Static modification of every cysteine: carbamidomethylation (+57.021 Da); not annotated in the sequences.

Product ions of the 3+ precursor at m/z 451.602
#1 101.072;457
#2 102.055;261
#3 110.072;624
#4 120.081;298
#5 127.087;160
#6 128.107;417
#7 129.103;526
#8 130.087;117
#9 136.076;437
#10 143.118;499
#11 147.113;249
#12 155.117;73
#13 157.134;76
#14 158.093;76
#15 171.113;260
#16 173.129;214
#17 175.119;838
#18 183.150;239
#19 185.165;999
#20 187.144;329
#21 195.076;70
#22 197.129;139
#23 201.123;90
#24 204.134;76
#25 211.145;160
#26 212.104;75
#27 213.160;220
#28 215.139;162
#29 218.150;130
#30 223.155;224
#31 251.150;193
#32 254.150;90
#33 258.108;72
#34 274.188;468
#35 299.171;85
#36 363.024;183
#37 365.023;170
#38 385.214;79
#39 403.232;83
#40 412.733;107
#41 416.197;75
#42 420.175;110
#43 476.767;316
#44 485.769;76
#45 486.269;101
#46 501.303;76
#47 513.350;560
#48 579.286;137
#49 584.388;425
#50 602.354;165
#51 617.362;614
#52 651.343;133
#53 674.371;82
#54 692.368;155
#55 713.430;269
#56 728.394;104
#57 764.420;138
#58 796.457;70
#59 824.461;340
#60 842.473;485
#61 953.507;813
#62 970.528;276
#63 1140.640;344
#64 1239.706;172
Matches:
* IVGLQT(fo)EAPLKR (90%)
Mods: formylation on T6
Chemical formula: C60H105N17O18
Bond coverage: 8 of 11
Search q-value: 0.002
Measured neutral mass: 1351.784 Da
Residues whose order the peaks leave open: G3-L4, P9-K11
Peak identities:
#1 101.072;457 <imm Q>
#2 102.055;261 <imm E>
#3 110.072;624 <unknown>
#4 120.081;298 <unknown>
#5 127.087;160 <unknown>
#6 128.107;417 <unknown>
#7 129.103;526 <unknown>
#8 130.087;117 <unknown>
#9 136.076;437 <unknown>
#10 143.118;499 <unknown>
#11 147.113;249 <unknown>
#12 155.117;73 <unknown>
#13 157.134;76 <unknown>
#14 158.093;76 <y1-NH3>
#15 171.113;260 <unknown>
#16 173.129;214 <unknown>
#17 175.119;838 <y1>
#18 183.150;239 <unknown>
#19 185.165;999 <a2>
#20 187.144;329 <unknown>
#21 195.076;70 <unknown>
#22 197.129;139 <unknown>
#23 201.123;90 <unknown>
#24 204.134;76 <unknown>
#25 211.145;160 <unknown>
#26 212.104;75 <unknown>
#27 213.160;220 <b2>
#28 215.139;162 <unknown>
#29 218.150;130 <unknown>
#30 223.155;224 <unknown>
#31 251.150;193 <unknown>
#32 254.150;90 <unknown>
#33 258.108;72 <unknown>
#34 274.188;468 <unknown>
#35 299.171;85 <GLQ internal>
#36 363.024;183 <unknown>
#37 365.023;170 <unknown>
#38 385.214;79 <unknown>
#39 403.232;83 <unknown>
#40 412.733;107 <y7-H2O(2+)>
#41 416.197;75 <unknown>
#42 420.175;110 <unknown>
#43 476.767;316 <y8-H2O(2+)>
#44 485.769;76 <y8(2+)>
#45 486.269;101 <unknown>
#46 501.303;76 <unknown>
#47 513.350;560 <y4>
#48 579.286;137 <unknown>
#49 584.388;425 <y5>
#50 602.354;165 <unknown>
#51 617.362;614 <unknown>
#52 651.343;133 <unknown>
#53 674.371;82 <unknown>
#54 692.368;155 <unknown>
#55 713.430;269 <y6>
#56 728.394;104 <unknown>
#57 764.420;138 <unknown>
#58 796.457;70 <unknown>
#59 824.461;340 <y7-H2O>
#60 842.473;485 <y7>
#61 953.507;813 <y8-NH3>
#62 970.528;276 <y8>
#63 1140.640;344 <y10>
#64 1239.706;172 <y11>

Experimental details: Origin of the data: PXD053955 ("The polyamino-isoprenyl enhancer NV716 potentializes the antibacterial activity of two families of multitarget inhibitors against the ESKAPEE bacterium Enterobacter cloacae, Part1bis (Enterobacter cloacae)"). Sample: Enterobacter cloacae. Recorded for this sample: strain: ATCC 23355; material: cell lysate; extract: streptavidin enrichment of click-labelled proteins. Enzymatic digestion was performed using trypsin. Source instrument: Q Exactive Plus. Processing: isotope clusters collapsed and converted to charge 1; other peaks left as measured.